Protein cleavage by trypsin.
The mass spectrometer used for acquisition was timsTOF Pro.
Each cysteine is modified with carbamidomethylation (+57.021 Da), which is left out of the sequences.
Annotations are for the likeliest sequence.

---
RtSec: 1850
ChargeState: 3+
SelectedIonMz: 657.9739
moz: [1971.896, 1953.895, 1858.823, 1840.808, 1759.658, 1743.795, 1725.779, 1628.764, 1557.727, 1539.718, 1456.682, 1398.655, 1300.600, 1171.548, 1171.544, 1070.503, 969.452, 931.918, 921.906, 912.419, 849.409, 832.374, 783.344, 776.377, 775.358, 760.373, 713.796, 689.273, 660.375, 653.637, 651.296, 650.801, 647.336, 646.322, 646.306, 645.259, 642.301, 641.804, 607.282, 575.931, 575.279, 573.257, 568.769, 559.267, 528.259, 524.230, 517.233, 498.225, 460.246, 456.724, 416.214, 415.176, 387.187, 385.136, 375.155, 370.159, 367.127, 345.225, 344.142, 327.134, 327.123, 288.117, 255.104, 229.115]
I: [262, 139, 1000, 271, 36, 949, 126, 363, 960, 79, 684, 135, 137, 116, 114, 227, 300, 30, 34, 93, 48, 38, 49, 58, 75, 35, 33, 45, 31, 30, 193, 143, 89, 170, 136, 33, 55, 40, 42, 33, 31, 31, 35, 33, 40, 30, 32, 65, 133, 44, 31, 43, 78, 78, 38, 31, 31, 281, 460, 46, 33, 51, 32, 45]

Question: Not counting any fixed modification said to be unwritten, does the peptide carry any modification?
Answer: Nope.

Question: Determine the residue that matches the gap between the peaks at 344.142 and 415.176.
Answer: The gap is 71.034, which matches alanine (A), residue mass 71.037.

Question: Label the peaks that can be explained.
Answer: 345.225 (y3+ +GIR), 460.246 (y4+ +D), 646.322 (y5+ +W), 775.358 (y6+ +E), 912.419 (y7+ +H), 456.724 (y7++), 969.452 (y8+ +G), 1070.503 (y9+ +T), 1171.548 (y10+ +T), 1300.600 (y11+ +E), 650.801 (y11++), 1456.682 (y13+ +GV), 1557.727 (y14+ +T), 1628.764 (y15+ +A), 1743.795 (y16+ +D), 1858.823 (y17+ +D), 229.115 (b2+ +ID), 344.142 (b3+ +D), 415.176 (b4+ +A), 573.257 (b6+ +TG), 641.804 (y11-H2O++), 1539.718 (y14-H2O+), 1725.779 (y16-H2O+), 1840.808 (y17-H2O+), 498.225 (b5-H2O+), 783.344 (b8-H2O+), 387.187 (a4+), 1971.896 (prec+), 288.117 (int DAT), 642.301 (y11-H2O++ 13C)

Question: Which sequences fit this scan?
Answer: IDDATGVETTGHEWDGIR
Estimated probability: 99%
Next best: none

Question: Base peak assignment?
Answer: The signal at m/z 1858.823 is annotated y17+: the last 17 residues (DDATGVETTGHEWDGIR), charge 1+.

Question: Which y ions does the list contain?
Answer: y3, y4, y5, y6, y7, y8, y9, y10, y11, y13, y14, y15, y16 and y17.

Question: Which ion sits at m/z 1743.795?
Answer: Peak at m/z 1743.795, assigned y16+: the last 16 residues (DATGVETTGHEWDGIR), charge 1+.